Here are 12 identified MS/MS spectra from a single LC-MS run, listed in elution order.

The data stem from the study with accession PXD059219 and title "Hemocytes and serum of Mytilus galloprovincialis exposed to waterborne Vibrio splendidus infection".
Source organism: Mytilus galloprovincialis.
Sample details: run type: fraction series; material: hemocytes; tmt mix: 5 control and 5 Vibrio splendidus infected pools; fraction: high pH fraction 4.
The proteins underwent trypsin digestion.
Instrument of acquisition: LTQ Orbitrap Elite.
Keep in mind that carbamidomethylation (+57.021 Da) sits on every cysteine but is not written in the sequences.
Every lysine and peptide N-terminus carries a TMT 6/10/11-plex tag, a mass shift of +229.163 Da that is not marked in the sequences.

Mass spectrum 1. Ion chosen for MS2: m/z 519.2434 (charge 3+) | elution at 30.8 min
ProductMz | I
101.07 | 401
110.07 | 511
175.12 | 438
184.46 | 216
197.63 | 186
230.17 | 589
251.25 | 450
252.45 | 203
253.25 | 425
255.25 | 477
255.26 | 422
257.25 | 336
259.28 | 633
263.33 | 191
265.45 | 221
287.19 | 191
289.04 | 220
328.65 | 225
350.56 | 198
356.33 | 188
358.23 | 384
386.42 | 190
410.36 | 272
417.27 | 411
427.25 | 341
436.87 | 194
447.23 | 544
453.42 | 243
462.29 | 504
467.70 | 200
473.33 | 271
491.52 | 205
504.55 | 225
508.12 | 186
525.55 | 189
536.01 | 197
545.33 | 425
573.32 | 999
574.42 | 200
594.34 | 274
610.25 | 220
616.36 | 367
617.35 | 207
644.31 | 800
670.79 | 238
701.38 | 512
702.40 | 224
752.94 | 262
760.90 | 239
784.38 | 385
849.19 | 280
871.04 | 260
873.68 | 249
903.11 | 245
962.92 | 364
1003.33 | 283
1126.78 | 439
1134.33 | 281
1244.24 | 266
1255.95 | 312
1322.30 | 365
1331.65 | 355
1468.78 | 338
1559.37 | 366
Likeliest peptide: GASQAGM[Oxidation]NM[Oxidation]GNTR (high)
Molecular formula: C56[13C]4H103N20[15N]O23S2
Calculated monoisotopic mass: 1554.7082 Da
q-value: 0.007
Species: Mytilus galloprovincialis
Observed mass: 1554.708 Da
What each peak is: b4 573.32, y6-CH4SO 644.31, intact tag 230.17, y4 447.23, b6 701.38, y1 175.12, a4 545.33, a3 417.27, immonium Q 101.07, b2 358.23, b3-H2O 427.25, b1 287.19

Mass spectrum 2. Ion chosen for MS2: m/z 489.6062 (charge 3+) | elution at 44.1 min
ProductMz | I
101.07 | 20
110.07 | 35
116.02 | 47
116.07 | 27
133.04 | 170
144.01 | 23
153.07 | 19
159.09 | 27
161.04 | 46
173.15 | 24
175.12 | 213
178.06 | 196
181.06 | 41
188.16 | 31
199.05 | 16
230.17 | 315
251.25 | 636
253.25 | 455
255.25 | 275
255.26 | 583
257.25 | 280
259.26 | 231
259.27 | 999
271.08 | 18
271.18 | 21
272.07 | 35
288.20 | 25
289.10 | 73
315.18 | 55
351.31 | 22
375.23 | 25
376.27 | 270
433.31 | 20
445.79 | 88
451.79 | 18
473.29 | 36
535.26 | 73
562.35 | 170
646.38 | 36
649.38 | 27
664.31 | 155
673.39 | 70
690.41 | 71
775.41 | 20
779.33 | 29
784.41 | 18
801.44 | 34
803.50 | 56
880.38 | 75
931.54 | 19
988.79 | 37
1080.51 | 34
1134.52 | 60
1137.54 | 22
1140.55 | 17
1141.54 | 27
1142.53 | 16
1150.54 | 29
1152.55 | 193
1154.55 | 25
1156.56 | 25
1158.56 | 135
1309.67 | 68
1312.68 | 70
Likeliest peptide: KTDECSLR (fairly high)
Molecular formula: C55[13C]8H109N15[15N]2O20S
Calculated monoisotopic mass: 1465.7965 Da
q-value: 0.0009
Species: Mytilus galloprovincialis
Observed mass: 1465.797 Da
What each peak is: intact tag 230.17, y1 175.12, immonium C(cam) 133.04, y5 664.31, y7 880.38, y4 535.26, b3 803.50, y6 779.33, y2 288.20, y3 375.23, y2-NH3 271.18

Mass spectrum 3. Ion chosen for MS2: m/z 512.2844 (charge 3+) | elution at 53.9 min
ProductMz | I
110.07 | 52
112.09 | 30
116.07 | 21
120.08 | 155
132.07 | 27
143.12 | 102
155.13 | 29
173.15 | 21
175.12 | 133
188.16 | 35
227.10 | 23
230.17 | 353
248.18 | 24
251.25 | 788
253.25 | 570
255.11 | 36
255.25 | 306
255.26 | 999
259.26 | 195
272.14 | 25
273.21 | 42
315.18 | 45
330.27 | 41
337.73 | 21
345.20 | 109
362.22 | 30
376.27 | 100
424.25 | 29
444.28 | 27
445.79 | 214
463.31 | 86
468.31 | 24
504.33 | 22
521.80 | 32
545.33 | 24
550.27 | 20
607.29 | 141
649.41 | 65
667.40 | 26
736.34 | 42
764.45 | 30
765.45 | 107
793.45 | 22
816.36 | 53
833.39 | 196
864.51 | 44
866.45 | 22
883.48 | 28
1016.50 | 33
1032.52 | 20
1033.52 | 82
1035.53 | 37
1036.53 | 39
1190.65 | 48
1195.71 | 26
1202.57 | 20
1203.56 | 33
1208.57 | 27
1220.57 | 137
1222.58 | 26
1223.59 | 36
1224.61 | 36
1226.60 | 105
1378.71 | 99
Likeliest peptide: DKPEGGFGNR (fairly high)
Molecular formula: C61[13C]8H109N17[15N]2O20
Calculated monoisotopic mass: 1533.8305 Da
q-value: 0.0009
Species: Mytilus galloprovincialis
Observed mass: 1533.831 Da
What each peak is: intact tag 230.17, y8 833.39, immonium F 120.08, y6 607.29, y1 175.12, b1 345.20, y8-NH3 816.36, y9 1190.65, y7 736.34, b6++ 521.80, immonium R-NH3 112.09, y2-NH3 272.14, y5 550.27

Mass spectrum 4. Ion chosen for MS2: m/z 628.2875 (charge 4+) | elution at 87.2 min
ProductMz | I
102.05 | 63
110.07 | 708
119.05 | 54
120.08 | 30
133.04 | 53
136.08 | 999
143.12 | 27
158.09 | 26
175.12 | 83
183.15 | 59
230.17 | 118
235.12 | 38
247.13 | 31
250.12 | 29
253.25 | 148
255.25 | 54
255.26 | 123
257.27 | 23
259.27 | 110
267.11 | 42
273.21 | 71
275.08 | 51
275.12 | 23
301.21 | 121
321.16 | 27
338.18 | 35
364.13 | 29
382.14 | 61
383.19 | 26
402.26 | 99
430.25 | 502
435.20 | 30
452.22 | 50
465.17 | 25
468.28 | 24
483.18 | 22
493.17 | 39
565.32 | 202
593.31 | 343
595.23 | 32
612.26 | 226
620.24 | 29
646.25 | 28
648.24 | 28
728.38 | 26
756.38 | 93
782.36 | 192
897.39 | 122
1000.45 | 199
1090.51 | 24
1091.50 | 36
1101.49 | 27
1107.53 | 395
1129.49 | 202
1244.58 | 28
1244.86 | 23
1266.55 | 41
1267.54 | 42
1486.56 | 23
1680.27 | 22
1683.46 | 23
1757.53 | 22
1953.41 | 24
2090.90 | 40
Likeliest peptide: AEYYEDEHHPIDGICNYR (high)
Molecular formula: C107[13C]4H157N28[15N]O36S
Calculated monoisotopic mass: 2509.1171 Da
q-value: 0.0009
Species: Mytilus galloprovincialis
Observed mass: 2509.121 Da
What each peak is: immonium Y 136.08, immonium H 110.07, b2 430.25, y9 1107.53, b3 593.31, y4 612.26, b7 1129.49, a3 565.32, b6 1000.45, y6 782.36, y7 897.39, b1 301.21, intact tag 230.17, a2 402.26, b4 756.38, y1 175.12, a1 273.21, immonium E 102.05, internal-DEH 382.14, immonium C(cam) 133.04, internal-CN 275.08, y3 452.22, b8 isotope 1267.54, internal-EH 267.11, b8 1266.55, internal-HP 235.12, y2 338.18, y4-NH3 595.23, internal-HH-CO 247.13, y3-NH3 435.20, internal-DEH-H2O 364.13, y10 1244.58, y2-NH3 321.16, a7 1101.49, internal-PIDG 383.19, y1-NH3 158.09, a4 728.38, y9-NH3 1090.51, internal-HH 275.12

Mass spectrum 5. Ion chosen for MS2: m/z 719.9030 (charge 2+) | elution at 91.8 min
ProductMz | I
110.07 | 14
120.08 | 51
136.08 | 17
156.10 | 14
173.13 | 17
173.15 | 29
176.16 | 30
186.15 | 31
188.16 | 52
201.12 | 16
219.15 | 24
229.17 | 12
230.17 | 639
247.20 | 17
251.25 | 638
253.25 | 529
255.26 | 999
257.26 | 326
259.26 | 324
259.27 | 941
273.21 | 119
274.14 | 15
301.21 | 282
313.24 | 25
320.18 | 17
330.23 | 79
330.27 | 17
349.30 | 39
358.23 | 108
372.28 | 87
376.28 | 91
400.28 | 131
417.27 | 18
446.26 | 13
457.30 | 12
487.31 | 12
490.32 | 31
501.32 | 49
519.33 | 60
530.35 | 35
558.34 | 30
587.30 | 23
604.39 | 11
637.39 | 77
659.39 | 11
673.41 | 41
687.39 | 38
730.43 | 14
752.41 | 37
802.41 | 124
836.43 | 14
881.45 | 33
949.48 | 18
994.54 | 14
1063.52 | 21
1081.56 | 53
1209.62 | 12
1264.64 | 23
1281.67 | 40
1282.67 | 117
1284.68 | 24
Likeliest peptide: QSIEDFNK (fairly high)
Molecular formula: C58[13C]8H105N13[15N]2O20
Calculated monoisotopic mass: 1437.7869 Da
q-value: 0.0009
Observed mass: 1437.791 Da
What each peak is: intact tag 230.17, b5 802.41, b1 358.23, y1 376.28, a1 330.23, y3 637.39, immonium F 120.08, b4 687.39, y4 752.41, a3 530.35, y5 881.45, y2 490.32, b3 558.34, b7 1063.52, b6 949.48, a2 417.27, y6 994.54, a4 659.39

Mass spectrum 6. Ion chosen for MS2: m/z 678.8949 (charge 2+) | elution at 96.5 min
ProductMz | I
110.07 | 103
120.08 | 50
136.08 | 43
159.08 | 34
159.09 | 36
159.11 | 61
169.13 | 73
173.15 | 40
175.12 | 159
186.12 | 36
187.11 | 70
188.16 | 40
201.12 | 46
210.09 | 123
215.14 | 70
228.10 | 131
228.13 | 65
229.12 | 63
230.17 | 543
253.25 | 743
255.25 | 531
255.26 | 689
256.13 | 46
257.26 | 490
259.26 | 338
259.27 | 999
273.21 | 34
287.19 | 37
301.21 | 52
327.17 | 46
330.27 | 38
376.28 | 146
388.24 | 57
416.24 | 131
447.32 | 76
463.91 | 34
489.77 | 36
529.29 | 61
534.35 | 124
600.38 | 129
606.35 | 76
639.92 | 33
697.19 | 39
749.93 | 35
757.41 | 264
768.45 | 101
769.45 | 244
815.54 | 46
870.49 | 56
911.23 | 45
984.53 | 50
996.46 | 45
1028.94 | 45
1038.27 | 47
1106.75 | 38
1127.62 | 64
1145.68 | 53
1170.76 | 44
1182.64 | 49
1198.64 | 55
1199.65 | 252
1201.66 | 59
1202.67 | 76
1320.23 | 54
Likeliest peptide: ANNIDLNVVR (fairly high)
Molecular formula: C55[13C]4H102N17[15N]O18
Calculated monoisotopic mass: 1355.7724 Da
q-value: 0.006
Observed mass: 1355.775 Da
What each peak is: intact tag 230.17, b5 757.41, y1 175.12, y5 600.38, b3 529.29, b6 870.49, b1 301.21, b7 984.53, a1 273.21

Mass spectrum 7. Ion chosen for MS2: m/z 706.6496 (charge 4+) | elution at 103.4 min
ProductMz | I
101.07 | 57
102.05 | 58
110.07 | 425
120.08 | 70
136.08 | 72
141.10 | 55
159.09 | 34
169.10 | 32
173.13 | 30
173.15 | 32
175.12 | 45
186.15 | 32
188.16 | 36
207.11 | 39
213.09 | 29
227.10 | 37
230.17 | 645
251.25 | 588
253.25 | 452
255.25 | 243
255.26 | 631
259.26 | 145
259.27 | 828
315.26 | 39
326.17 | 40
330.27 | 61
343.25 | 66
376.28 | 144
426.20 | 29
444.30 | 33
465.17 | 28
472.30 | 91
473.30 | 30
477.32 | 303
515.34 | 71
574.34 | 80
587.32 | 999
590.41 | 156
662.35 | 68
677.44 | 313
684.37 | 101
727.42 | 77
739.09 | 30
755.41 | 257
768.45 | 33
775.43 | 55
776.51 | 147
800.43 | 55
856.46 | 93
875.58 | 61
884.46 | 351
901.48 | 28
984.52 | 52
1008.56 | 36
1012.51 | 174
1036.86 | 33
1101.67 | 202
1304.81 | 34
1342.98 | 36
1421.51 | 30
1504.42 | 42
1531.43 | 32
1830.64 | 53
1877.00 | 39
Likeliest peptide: LEDPAEQHTDKPEVVSITK (high)
Molecular formula: C116[13C]12H210N27[15N]3O40
Calculated monoisotopic mass: 2822.5634 Da
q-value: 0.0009
Species: Mytilus galloprovincialis
Observed mass: 2822.569 Da
What each peak is: b3 587.32, intact tag 230.17, immonium H 110.07, b6 884.46, y4 677.44, y2 477.32, b5 755.41, y8 1101.67, b7 1012.51, y3 590.41, y5 776.51, y1 376.28, b4 684.37, a6 856.46, b2 472.30, internal-TDK 574.34, a5 727.42, b1 343.25, y6 875.58, immonium E 102.05, immonium Q 101.07, internal-PA-CO 141.10, a7 984.52, internal-PEV 326.17, a1 315.26, internal-PE 227.10, a2 444.30, internal-PA 169.10, internal-DK 473.30, internal-PAEQ 426.20, internal-DP 213.09, b12-H2O++ 901.48

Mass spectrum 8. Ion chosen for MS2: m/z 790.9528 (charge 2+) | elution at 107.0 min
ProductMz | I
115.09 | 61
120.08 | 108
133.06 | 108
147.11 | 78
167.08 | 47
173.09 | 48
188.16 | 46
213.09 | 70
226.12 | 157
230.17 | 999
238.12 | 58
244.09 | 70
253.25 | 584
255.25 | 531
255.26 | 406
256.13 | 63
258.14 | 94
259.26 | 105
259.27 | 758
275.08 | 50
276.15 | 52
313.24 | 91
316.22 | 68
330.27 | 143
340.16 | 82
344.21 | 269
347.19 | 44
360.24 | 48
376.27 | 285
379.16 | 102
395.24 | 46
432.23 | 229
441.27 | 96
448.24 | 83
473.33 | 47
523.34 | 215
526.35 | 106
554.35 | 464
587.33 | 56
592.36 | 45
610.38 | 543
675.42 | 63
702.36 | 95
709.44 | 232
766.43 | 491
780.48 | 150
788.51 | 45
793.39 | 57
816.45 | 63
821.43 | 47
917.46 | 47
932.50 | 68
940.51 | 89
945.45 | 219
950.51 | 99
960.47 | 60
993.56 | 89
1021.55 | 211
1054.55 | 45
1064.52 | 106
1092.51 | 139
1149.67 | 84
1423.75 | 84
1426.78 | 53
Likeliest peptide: SDPTYIGIEK (fairly high)
Molecular formula: C66[13C]8H119N13[15N]2O22
Calculated monoisotopic mass: 1579.8863 Da
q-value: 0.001
Species: Mytilus galloprovincialis
Observed mass: 1579.891 Da
What each peak is: intact tag 230.17, y1 376.27, b2 432.23, y8 1149.67, y4 675.42, b5 793.39

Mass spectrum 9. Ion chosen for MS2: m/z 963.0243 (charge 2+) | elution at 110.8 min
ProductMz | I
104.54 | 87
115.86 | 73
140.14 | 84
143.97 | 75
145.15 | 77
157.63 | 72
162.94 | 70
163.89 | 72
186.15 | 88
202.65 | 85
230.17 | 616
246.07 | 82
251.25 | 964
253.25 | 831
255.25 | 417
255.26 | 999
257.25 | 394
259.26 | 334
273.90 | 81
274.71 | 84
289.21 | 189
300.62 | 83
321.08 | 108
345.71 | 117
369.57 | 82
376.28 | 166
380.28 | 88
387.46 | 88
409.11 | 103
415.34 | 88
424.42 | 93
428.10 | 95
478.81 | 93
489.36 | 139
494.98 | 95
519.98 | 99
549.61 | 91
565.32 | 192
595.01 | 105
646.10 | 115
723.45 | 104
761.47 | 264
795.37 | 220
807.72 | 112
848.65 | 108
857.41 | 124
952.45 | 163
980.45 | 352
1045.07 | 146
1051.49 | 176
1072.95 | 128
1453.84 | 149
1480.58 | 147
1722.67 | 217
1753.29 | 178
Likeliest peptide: SFESDGQALGSQIK (fairly high)
Molecular formula: C78[13C]8H139N19[15N]2O28
Calculated monoisotopic mass: 1924.0308 Da
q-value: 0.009
Species: Mytilus galloprovincialis
Observed mass: 1924.034 Da
What each peak is: intact tag 230.17, b7 980.45, y5 761.47, b5 795.37, a3 565.32, a1 289.21, b8 1051.49, y1 376.28, a7 952.45, y2 489.36

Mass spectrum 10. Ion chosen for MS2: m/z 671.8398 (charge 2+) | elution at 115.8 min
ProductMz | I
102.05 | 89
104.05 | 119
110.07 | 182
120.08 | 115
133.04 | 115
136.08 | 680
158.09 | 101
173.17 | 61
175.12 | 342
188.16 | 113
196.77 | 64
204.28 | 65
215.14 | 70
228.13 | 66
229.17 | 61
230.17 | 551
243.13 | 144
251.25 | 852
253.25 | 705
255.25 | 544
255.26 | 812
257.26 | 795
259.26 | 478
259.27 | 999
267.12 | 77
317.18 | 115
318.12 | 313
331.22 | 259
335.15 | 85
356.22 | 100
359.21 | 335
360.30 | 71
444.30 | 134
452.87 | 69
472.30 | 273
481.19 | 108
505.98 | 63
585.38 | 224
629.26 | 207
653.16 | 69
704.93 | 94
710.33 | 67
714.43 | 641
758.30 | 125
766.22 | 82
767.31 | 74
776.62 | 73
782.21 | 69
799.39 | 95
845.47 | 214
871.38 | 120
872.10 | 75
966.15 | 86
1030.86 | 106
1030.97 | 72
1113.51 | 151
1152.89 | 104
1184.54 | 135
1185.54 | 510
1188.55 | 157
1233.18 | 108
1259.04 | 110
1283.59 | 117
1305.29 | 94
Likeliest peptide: EILEMYCR (high)
Molecular formula: C55[13C]4H96N13[15N]O17S2
Calculated monoisotopic mass: 1341.6624 Da
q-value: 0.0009
Species: Mytilus galloprovincialis
Observed mass: 1341.665 Da
What each peak is: immonium Y 136.08, b4 714.43, intact tag 230.17, y1 175.12, b1 359.21, y2-NH3 318.12, b2 472.30, a1 331.22, b3 585.38, b5 845.47, y4 629.26, a2 444.30, y5 758.30, y6 871.38, immonium M 104.05, immonium C(cam) 133.04, y3-NH3 481.19, y1-NH3 158.09, internal-ILE 356.22, immonium E 102.05, y2 335.15

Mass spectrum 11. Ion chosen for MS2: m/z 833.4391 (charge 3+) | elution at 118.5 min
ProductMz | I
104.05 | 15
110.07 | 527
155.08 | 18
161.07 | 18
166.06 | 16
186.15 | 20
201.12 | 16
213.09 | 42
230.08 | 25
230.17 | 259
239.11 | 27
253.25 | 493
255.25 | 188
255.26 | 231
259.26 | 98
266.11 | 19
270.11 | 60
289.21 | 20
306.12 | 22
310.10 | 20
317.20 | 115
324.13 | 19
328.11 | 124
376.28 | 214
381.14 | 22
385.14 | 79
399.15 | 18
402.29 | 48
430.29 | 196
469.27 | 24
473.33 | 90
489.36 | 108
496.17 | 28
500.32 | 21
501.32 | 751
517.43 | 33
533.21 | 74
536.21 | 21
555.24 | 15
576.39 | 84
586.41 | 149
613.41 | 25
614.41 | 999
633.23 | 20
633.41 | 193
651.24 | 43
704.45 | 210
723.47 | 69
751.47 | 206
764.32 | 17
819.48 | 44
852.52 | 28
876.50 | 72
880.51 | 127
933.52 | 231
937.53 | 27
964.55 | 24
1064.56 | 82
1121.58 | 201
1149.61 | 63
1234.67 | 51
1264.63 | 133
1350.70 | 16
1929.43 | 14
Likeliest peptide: SIAIHEGPDDLGMGGDAGSLK (high)
Molecular formula: C101[13C]8H178N26[15N]2O36S
Calculated monoisotopic mass: 2497.2888 Da
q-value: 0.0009
Observed mass: 2497.295 Da
What each peak is: b4 614.41, b3 501.32, immonium H 110.07, intact tag 230.17, y8 933.52, y1 376.28, y5 704.45, b5 751.47, y10 1121.58, b2 430.29, y4 633.41, a4 586.41, b10 1264.63, b6 880.51, internal-PDD 328.11, b1 317.20, y2 489.36, a3 473.33, y3 576.39, y9 1064.56, internal-GPDD 385.14, y7 876.50, a5 723.47, b9 1149.61, internal-GPD 270.11, y11 1234.67, a2 402.29, y6 819.48, internal-PD 213.09, a6 852.52, b7 937.53, internal-GGD 230.08, b7++ 469.27, internal-HEG-H2O 306.12, a1 289.21, internal-HEG 324.13, internal-GP 155.08, internal-EGPD 399.15, internal-SL 201.12, immonium M 104.05

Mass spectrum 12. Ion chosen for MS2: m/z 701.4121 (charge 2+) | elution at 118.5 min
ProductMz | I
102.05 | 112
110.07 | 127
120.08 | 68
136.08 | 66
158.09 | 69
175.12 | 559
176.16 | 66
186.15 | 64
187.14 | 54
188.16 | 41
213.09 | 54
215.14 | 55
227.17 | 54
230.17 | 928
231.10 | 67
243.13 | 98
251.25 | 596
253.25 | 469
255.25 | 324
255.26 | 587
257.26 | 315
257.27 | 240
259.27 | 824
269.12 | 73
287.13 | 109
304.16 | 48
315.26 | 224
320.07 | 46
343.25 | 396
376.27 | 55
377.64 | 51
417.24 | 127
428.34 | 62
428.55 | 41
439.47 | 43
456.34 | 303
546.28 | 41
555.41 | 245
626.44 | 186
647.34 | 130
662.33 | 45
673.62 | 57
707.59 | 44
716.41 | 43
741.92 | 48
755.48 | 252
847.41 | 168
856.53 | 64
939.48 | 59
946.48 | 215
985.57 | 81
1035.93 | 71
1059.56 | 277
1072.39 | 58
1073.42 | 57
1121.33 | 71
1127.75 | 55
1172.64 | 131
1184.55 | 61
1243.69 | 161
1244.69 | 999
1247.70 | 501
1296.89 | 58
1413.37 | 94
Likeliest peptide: LIVAETELER (high)
Molecular formula: C59[13C]4H109N14[15N]O20
Calculated monoisotopic mass: 1400.8078 Da
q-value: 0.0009
Species: Mytilus galloprovincialis
Observed mass: 1400.810 Da
What each peak is: intact tag 230.17, y1 175.12, b1 343.25, b2 456.34, y9 1059.56, b5 755.48, b3 555.41, a1 315.26, y8 946.48, b4 626.44, y7 847.41, y5 647.34, y3 417.24, immonium E 102.05, y2-NH3 287.13, b7 985.57, y1-NH3 158.09, b6 856.53, a2 428.34, y2 304.16, y4 546.28